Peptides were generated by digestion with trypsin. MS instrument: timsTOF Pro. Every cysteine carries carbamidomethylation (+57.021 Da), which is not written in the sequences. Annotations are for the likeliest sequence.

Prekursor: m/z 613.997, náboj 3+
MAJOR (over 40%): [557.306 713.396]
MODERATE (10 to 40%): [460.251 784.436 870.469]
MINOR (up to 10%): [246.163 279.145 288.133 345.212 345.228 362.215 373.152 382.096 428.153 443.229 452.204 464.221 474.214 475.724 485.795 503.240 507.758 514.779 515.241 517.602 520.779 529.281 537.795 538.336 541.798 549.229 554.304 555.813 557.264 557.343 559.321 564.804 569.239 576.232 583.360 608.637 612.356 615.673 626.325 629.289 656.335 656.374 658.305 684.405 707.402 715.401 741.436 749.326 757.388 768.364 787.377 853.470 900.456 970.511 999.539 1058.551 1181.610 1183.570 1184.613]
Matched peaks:
345.228 → y3
460.251 → y4
557.306 → y5
656.374 → y6
713.396 → y7
784.436 → y8
970.511 → y9
583.360 → b5
684.405 → b6
741.436 → b7
870.469 → b8
1184.613 → b11
443.229 → y4-17
362.215 → b7-18(2+)
373.152 → internal GEW
Best candidate: IKNQVTGEWAGVPDVAR
Assignment confidence: firm, 99%
Modified residues: none
Explained intensity: 61%
Order not shown by the fragments: I1-V5, V15-R17